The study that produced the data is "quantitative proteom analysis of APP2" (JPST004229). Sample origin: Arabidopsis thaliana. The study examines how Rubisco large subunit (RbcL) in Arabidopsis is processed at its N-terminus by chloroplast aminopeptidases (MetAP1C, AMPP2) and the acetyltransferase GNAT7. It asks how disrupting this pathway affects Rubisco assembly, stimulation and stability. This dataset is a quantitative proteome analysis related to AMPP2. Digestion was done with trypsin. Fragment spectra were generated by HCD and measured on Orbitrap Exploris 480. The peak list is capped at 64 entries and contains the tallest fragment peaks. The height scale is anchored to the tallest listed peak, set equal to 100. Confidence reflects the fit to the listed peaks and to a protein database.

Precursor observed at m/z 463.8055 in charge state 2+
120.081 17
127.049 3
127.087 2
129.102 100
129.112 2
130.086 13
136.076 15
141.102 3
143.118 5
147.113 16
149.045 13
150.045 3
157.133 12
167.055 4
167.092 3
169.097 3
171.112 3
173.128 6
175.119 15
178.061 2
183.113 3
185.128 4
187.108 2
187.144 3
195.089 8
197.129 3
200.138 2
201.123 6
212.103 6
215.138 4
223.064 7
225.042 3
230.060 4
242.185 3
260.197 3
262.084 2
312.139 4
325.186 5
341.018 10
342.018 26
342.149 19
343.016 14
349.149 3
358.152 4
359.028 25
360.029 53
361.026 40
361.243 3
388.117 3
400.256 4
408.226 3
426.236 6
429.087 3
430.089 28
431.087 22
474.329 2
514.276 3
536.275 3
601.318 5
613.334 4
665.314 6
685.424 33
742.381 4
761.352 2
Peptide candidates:
1) LKPNLTLK, 90%
Formula: C43H79N11O11
Monoisotopic mass: 925.5961 Da
Mass error: +0.4 ppm
Explained intensity: 27%
Backbone bonds with an ion: 5 of 7
Order taken from the database: L1-K2, P3-N4
Assignments: 147.11 (y1); 260.20 (y2); 361.24 (y3); 474.33 (y4); 685.42 (y6); 242.19 (b2); 129.10 (y1-H2O); 130.09 (y1-NH3)